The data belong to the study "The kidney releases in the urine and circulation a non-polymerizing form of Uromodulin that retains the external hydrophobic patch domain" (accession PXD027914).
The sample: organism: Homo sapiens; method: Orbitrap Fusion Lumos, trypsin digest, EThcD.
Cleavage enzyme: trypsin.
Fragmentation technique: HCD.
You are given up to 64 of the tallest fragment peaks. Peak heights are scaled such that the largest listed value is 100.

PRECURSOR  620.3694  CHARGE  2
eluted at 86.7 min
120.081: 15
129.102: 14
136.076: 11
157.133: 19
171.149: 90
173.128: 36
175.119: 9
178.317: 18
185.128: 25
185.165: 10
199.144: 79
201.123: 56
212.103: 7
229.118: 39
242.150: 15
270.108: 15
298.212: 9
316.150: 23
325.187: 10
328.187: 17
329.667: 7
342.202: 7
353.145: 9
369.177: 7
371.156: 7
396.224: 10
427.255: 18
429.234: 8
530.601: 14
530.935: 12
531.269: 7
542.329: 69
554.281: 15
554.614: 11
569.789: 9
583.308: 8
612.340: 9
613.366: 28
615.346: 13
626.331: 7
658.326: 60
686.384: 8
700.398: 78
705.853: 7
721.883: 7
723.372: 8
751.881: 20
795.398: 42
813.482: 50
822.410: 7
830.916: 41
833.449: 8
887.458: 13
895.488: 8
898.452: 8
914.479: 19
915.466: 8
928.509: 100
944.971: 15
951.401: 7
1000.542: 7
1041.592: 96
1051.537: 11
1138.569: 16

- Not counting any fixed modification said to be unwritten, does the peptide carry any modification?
  Negative.

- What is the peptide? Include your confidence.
  VVIDLSAPNLAK
Reliability: 99%

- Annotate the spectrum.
  - y9, 928.509
- y10, 1041.592
- a2, 171.149
- b2, 199.144
- y7, 700.398
- y5, 542.329
- y2-NH3, 201.123
- y8, 813.482
- ID internal, 229.118
- y6, 613.366
- LA internal, 185.128
- DLS internal, 316.150
- LA-CO internal, 157.133
- b4, 427.255
- VID internal, 328.187
- y1-H2O, 129.102
- APNL internal, 396.224
- PNL internal, 325.187
- IDLS internal, 429.234
- PN internal, 212.103
- IDL internal, 342.202

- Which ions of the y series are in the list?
  y5, y6, y7, y8, y9 and y10.